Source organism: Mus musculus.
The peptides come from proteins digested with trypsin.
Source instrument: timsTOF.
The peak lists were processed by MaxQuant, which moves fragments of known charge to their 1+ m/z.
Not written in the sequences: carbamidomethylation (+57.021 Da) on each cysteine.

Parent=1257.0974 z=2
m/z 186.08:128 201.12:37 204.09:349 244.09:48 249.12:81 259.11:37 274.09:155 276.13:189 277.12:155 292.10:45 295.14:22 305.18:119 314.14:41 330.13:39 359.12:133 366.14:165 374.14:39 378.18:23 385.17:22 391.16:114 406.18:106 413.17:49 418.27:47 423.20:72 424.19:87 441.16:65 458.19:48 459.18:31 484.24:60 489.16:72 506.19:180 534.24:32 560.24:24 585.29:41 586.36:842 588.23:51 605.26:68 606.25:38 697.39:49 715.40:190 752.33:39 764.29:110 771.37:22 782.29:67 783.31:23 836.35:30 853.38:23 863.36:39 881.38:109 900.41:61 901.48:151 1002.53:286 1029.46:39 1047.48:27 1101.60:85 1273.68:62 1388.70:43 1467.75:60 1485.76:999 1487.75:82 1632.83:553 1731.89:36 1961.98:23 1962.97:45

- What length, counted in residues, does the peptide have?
  22 residues long.

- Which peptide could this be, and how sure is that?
  1) EFFQDDVFPDTAVTWEPALSAK 0.99

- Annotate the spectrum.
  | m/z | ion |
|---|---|
| 305.18 | y3 |
| 418.27 | y4 |
| 586.36 | y6 |
| 715.40 | y7 |
| 901.48 | y8 |
| 1002.53 | y9 |
| 1101.60 | y10 |
| 1273.68 | y12 |
| 1388.70 | y13 |
| 1485.76 | y14 |
| 1632.83 | y15 |
| 1731.89 | y16 |
| 277.12 | b2 |
| 424.19 | b3 |
| 782.29 | b6 |
| 881.38 | b7 |
| 201.12 | y2-NH3 |
| 697.39 | y7-H2O |
| 1467.75 | y14-H2O |
| 259.11 | b2-H2O |
| 406.18 | b3-H2O |
| 534.24 | b4-H2O |
| 764.29 | b6-H2O |
| 863.36 | b7-H2O |
| 249.12 | a2 |
| 853.38 | a7 |
| 244.09 | internal QD |
| 276.13 | internal FQ |
| 295.14 | internal FF |
| 314.14 | internal PDT |
| 330.13 | internal DDV |
| 359.12 | internal QDD |
| 385.17 | internal PDTA |
| 391.16 | internal FQD |
| 423.20 | internal FFQ |
| 458.19 | internal QDDV |
| 484.24 | internal PDTAV |
| 506.19 | internal FQDD |
| 585.29 | internal PDTAVT |